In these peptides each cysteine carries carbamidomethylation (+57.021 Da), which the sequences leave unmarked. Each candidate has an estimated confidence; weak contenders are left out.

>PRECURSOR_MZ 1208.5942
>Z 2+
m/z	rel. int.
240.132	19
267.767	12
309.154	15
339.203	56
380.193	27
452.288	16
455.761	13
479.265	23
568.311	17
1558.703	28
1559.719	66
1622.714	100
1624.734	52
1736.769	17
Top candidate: ASAPAAVILPAADLSSAWSNDNM(+15.99)K
Certainty: 0.60
Observed mass: 2415.174 Da
What each peak is:
int(APA): 240.132
b4-H2O: 309.154
int(PAAV): 339.203
b5-H2O: 380.193
int(PAAVI): 452.288
b7: 568.311
y15: 1622.714

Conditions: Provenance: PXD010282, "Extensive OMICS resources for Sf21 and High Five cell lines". Organisms in this study: Spodoptera frugiperda and Trichoplusia ni. Recorded for this sample: strain: High Five; material: cells; extract: tryptic peptides, high pH reversed-phase prefractionated; method: MaxQuant Andromeda peak list, HCD FTMS. Enzyme: trypsin. These are deconvoluted peaks, so an ion of higher charge, the precursor included, can appear at its 1+ m/z.